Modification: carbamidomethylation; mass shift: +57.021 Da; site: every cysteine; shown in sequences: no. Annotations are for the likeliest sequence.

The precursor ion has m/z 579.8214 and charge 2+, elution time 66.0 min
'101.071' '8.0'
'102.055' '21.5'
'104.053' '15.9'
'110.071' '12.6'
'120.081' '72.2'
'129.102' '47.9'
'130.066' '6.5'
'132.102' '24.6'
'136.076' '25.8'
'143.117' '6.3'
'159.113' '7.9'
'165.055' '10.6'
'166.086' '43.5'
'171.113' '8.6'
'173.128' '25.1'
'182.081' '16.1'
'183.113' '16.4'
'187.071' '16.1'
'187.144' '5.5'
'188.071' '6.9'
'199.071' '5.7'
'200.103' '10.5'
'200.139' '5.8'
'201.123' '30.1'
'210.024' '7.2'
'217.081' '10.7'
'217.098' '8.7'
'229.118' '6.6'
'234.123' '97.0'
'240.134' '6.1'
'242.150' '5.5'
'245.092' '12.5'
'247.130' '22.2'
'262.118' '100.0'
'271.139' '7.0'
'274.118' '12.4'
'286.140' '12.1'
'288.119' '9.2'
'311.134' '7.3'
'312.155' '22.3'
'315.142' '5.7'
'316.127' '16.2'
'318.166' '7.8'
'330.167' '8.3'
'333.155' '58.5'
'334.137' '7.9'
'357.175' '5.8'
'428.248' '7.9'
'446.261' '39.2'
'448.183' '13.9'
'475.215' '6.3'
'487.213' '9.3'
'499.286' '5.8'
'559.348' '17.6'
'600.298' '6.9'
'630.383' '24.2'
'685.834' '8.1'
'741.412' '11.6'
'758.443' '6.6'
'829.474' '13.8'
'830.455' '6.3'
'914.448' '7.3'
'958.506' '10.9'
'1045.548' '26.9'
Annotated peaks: {"y(1)": 132.102, "y(2)": 247.130, "y(3)": 318.166, "y(4)": 446.261, "y(5)": 559.348, "y(6)": 630.383, "y(7)": 758.443, "y(8)": 829.474, "y(9)": 958.506, "y(10)": 1045.548, "b(2)": 201.123, "b(3)": 330.167, "b(6)": 600.298, "y(2)-H2O": 229.118, "y(4)-H2O": 428.248, "y(7)-NH3": 741.412, "b(2)-H2O": 183.113, "b(3)-H2O": 312.155, "a(2)": 173.128, "internal-AQA": 271.139, "internal-SEA": 288.119, "imm(Q)": 101.071, "imm(E)": 102.055}
Suggested sequence: ISEAQAIKADL
Match probability: 99%
Other candidates: n/a
Formula: C50H87N13O18 | Calculated monoisotopic mass: 1157.6292 Da | Error: -0.8 ppm | Bonds covered: 10 of 10 | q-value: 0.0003 | Protein match: Cytoplasmic dynein 1 heavy chain 1 (DYNC1H1, Q14204) | Location: 3455-3465 | Taxon: Homo sapiens | Order not shown by the fragments: none

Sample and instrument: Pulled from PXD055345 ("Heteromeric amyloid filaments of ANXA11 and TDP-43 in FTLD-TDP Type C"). The origin of the sample is Homo sapiens. Sample conditions: material: prefrontal cortex, sarkosyl-insoluble filament extract; clinical group: FTLD-TDP type C; extract: sarkosyl-insoluble, chymotrypsin digest; fraction: 1. Proteolytic enzyme: chymotrypsin. Tandem mass spectra were obtained on Q Exactive Plus by means of HCD fragmentation.